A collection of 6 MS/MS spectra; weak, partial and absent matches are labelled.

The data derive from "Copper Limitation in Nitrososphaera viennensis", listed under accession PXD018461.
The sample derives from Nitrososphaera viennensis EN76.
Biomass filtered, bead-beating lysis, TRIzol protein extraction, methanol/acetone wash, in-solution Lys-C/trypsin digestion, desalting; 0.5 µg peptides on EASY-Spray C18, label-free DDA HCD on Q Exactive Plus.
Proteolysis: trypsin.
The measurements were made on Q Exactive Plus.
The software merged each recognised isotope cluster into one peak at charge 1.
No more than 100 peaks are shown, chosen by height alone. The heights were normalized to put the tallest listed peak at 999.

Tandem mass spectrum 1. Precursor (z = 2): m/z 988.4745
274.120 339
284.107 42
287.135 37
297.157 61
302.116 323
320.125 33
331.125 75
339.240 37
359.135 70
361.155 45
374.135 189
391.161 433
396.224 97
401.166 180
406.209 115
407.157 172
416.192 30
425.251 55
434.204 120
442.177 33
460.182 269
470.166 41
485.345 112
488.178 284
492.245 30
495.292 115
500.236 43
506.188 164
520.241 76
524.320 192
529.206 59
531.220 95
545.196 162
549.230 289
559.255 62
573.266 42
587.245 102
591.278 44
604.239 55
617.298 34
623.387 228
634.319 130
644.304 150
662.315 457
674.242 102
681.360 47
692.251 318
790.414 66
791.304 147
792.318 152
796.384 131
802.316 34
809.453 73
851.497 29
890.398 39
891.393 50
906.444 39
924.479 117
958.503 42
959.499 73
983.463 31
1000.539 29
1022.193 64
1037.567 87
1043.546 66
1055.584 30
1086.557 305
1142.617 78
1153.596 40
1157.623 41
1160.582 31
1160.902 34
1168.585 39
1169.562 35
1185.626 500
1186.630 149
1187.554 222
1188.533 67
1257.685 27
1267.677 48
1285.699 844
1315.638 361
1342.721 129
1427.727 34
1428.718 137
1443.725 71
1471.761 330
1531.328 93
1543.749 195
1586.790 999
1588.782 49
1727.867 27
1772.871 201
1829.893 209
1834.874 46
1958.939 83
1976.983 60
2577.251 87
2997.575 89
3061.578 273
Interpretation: no reliable match

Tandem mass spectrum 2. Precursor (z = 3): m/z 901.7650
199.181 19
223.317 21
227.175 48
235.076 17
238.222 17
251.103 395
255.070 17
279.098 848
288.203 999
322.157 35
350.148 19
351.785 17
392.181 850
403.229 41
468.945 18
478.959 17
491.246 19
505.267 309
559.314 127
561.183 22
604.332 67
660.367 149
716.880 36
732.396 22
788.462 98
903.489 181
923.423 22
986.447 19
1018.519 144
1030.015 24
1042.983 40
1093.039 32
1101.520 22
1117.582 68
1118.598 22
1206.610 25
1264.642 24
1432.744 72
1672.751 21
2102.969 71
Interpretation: no peptide assigned

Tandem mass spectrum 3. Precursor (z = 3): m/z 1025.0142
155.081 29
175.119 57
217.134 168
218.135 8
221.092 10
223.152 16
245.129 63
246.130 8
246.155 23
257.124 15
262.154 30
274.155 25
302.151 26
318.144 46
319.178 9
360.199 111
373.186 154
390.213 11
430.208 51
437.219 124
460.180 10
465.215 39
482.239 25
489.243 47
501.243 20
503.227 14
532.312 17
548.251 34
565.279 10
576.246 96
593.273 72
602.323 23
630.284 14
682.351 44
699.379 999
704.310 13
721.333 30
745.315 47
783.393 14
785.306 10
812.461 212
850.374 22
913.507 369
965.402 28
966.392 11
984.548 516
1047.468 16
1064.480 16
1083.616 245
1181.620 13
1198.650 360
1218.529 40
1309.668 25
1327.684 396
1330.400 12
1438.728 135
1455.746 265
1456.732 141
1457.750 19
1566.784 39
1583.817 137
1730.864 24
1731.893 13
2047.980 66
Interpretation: not identified

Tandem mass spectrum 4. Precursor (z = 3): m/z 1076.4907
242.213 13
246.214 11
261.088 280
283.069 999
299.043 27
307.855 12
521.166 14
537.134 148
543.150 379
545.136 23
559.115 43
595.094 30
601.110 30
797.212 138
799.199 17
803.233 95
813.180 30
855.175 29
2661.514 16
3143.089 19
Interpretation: no reliable match

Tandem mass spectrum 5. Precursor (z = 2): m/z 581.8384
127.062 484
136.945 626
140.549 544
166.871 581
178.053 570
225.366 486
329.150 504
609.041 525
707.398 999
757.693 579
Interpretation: LTIQPLAHNR
Chance of being right: 0.35
Peak identities:
- 707.398: y6

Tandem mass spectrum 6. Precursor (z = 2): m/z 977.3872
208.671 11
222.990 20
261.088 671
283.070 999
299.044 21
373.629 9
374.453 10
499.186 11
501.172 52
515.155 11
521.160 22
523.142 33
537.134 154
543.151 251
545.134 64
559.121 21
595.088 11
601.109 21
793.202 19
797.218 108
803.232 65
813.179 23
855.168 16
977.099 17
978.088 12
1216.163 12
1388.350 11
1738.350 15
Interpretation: no peptide assigned